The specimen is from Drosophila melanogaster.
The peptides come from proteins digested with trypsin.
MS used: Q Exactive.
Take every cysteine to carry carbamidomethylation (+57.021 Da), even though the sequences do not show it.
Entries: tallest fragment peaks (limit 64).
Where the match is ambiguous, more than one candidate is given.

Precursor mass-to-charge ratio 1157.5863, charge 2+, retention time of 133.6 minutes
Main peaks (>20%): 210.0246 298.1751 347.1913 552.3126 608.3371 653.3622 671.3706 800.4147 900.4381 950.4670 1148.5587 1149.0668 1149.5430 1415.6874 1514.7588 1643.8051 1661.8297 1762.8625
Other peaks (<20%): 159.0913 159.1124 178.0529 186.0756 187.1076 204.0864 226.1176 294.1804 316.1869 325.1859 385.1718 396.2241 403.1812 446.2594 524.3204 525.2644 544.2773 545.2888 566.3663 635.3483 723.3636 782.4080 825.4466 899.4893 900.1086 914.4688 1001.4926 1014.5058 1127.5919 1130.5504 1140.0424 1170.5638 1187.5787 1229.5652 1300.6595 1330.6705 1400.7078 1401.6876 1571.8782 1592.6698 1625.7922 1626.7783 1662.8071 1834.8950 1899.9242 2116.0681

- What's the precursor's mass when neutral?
  2313.158 Da, the result of (m/z minus 1.00728) times 2.

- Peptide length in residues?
  A total of 20 residues.

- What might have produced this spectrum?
  TTLVHTFNSWLDVEPQVAEK (99%)

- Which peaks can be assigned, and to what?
    159.0913 W immonium
  226.1176 int(PQ)
  298.1751 b3-H2O
  316.1869 b3
  325.1859 int(PQV)
  347.1913 y3
  396.2241 int(PQVA)
  446.2594 y4
  524.3204 a5
  525.2644 int(PQVAE)
  552.3126 b5
  635.3483 b6-H2O
  653.3622 b6
  671.3706 y6
  782.4080 b7-H2O
  800.4147 b7
  899.4893 y8
  914.4688 b8
  950.4670 y16 2+
  1001.4926 b9
  1014.5058 y9
  1127.5919 y10
  1149.0668 p-NH3 2+
  1170.5638 b10-NH3
  1187.5787 b10
  1300.6595 b11
  1400.7078 y12
  1415.6874 b12
  1514.7588 b13
  1625.7922 b14-H2O
  1626.7783 b14-NH3
  1643.8051 b14
  1661.8297 y14
  1762.8625 y15
  1899.9242 y16

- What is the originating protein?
  Alcohol dehydrogenase (Q29QY4), residues 141 to 160.

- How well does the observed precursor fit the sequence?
  Against the calculated m/z of 1157.5893, the error is -2.6 ppm.

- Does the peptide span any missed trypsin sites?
  No.

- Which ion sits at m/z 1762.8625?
  Ion y15 is the peak at m/z 1762.8625: the last 15 residues (TFNSWLDVEPQVAEK), charge 1+.